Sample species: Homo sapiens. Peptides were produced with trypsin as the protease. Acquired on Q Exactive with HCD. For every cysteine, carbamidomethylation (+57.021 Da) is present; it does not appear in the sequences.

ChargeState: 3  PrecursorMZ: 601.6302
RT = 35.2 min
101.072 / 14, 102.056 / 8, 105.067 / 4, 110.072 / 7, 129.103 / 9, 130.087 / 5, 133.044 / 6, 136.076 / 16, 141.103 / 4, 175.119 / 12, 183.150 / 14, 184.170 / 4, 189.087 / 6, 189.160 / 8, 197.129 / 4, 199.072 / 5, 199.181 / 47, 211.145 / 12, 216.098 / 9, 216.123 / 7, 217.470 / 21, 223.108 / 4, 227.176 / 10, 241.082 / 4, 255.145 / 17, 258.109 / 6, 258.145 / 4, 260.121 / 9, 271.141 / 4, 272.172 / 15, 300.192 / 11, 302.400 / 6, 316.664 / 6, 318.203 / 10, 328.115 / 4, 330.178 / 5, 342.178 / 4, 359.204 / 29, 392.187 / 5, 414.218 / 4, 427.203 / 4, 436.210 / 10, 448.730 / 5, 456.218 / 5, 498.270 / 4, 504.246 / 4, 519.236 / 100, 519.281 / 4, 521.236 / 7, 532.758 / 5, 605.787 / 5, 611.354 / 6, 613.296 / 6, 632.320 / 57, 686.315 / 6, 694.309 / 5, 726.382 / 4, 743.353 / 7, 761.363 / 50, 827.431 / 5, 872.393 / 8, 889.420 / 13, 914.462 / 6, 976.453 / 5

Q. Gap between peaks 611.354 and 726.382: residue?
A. Difference 115.028, in line with aspartate (D) (residue mass 115.027).

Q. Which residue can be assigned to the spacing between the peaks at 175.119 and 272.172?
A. Delta = 97.053; match: proline (P) (residue mass 97.053).

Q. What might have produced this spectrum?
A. LPSK(+114.04)ADTSQEICSPR - 0.99

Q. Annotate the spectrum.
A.
mz,ion
101.07,Q immonium
102.06,E immonium
133.04,C(cam) immonium
175.12,y1
183.15,a2
189.09,internal TS
211.15,b2
216.10,internal SQ
255.15,y2-NH3
258.11,internal QE
260.12,y4 2+
272.17,y2
316.66,y5 2+
330.18,internal SK(+114.04)
342.18,y3-NH3
359.20,y3
414.22,b7 2+
436.21,y7-H2O 2+
448.73,b8-H2O 2+
498.27,internal PSK(+114.04)A
519.24,y4
611.35,b5
613.30,internal PSK(+114.04)AD
632.32,y5
726.38,b6
743.35,y6-H2O
761.36,y6
827.43,b7
872.39,y7-NH3
889.42,y7
914.46,b8
976.45,y8

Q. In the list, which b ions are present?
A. b2, b5, b6, b7 and b8.